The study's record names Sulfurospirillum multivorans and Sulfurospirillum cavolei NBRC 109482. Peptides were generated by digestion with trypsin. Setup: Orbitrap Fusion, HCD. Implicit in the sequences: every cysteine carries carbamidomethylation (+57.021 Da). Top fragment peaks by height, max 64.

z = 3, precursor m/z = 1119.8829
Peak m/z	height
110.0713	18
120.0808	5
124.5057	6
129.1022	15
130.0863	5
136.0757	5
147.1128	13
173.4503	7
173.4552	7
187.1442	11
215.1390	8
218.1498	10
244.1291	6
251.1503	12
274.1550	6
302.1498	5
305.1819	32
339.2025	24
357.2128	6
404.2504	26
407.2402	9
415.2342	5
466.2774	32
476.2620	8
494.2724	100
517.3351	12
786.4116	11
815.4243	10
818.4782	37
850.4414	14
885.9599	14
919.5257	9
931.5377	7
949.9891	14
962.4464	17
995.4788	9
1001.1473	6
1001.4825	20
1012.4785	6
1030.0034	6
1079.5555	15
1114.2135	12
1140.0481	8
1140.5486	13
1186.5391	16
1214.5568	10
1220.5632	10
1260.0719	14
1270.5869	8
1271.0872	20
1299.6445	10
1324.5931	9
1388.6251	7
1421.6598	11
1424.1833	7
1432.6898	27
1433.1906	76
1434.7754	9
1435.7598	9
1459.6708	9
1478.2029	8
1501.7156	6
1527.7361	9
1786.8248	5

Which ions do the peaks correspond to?
494.2724 [b4]; 1433.1906 [y26^2+ iso1]; 818.4782 [y8]; 305.1819 [y3]; 466.2774 [a4]; 1432.6898 [y26^2+]; 404.2504 [y4]; 339.2025 [b3-H2O]; 1271.0872 [b22^2+ iso1]; 110.0713 [immonium H]; 962.4464 [y18^2+]; 1079.5555 [y10]; 129.1022 [y1-H2O]; 885.9599 [b16^2+]; 850.4414 [b15^2+]; 949.9891 [b17^2+]; 147.1128 [y1]; 1140.5486 [b20^2+ iso1]; 1114.2135 [prec-NH3^3+]; 517.3351 [y5]; 251.1503 [int(LH)]; 786.4116 [b13^2+]; 1299.6445 [y12]; 218.1498 [y2]; 919.5257 [y9]; 1459.6708 [y13]; 1270.5869 [b22^2+]; 476.2620 [b4-H2O]; 1140.0481 [b20^2+]; 931.5377 [b8]; 1424.1833 [y26-NH3^2+]; 357.2128 [b3]; 1030.0034 [b18^2+]; 244.1291 [b2]; 1001.1473 [y27^3+]; 302.1498 [int(PGF)]; 1786.8248 [y17]; 415.2342 [int(PGFI)]; 120.0808 [immonium F]; 130.0863 [y1-NH3]; 136.0757 [immonium Y]

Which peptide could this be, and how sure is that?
{"DKLHPLQVSWMVHGAAQCGYCTPGFIVSAK": 0.99}